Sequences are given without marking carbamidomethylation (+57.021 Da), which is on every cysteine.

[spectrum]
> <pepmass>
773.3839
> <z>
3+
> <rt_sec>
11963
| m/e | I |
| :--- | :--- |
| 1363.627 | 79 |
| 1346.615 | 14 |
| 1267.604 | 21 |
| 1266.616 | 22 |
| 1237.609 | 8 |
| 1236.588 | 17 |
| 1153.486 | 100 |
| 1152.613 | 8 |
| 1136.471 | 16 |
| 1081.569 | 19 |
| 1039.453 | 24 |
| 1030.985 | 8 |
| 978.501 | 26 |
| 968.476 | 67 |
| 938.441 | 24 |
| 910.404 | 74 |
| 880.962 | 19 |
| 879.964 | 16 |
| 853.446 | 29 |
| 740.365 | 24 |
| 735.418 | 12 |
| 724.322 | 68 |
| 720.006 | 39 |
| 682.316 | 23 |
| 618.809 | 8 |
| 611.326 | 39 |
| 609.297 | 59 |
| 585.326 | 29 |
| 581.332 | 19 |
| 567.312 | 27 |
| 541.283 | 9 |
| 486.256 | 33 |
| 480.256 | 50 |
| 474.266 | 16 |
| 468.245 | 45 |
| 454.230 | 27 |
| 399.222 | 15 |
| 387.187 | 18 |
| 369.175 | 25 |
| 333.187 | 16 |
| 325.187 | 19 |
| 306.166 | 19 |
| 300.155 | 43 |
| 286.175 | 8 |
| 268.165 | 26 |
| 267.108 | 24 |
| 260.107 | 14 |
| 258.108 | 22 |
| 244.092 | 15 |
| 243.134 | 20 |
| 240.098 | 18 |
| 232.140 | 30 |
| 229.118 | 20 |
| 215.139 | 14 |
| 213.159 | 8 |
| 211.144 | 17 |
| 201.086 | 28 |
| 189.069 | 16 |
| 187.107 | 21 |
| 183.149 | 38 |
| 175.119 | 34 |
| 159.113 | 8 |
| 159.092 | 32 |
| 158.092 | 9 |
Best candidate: VSVAEVIEQPLNEWDEFTGR (99%)
Molecular formula: C103H156N26O35
Error: +3.1 ppm
Explained intensity: 68%
Backbone bonds with an ion: 14 of 19
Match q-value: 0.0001
From protein: Resistance-Nodulation-Cell Division (RND) multidrug efflux membrane fusion protein MexE (mexE, Q9I0Y9)
Protein's organism: Pseudomonas aeruginosa
Precursor neutral mass: 2317.130 Da
Order taken from the database: V1-S2, A4-E5, I7-Q9, P10-L11
Ion assignments:
1153.486  y9
1363.627  y11
910.404  y7
724.322  y6
609.297  y5
480.256  y4
468.245  b5-H2O
300.155  int VAE
183.149  int PL-CO
175.119  y1
486.256  b5
159.092  imm. W
232.140  y2
585.326  b6
201.086  int AE
567.312  b6-H2O
454.230  int PLNE
268.165  b3-H2O
1039.453  y8
682.316  y11++
258.108  int EQ
187.107  b2
229.118  int EV
243.134  int IE
325.187  int PLN
240.098  int EQ-H2O
387.187  int SVAE
211.144  int PL
333.187  y3
1136.471  y9-NH3
399.222  int VAEV
244.092  int NE
1346.615  y11-NH3
215.139  int IE-CO
158.092  y1-NH3
213.159  int VI
286.175  b3
159.113  a2
Another precursor seems to contribute: MGAEAVHELLNAIDLEHEIGR/3 at m/z 773.06, with b2 189.069, b3 260.107, y4 474.266, y5 611.326, y6 740.365, y7 853.446, b9 938.441, y8 968.476, y9 1081.569

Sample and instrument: Organism: Pseudomonas aeruginosa PAO1. Conditions of this sample: material: cells; medium: M9 minimal medium; time: 16 h (mid-log phase). Proteolytic enzyme: trypsin. The mass spectrometer used for acquisition was Q Exactive.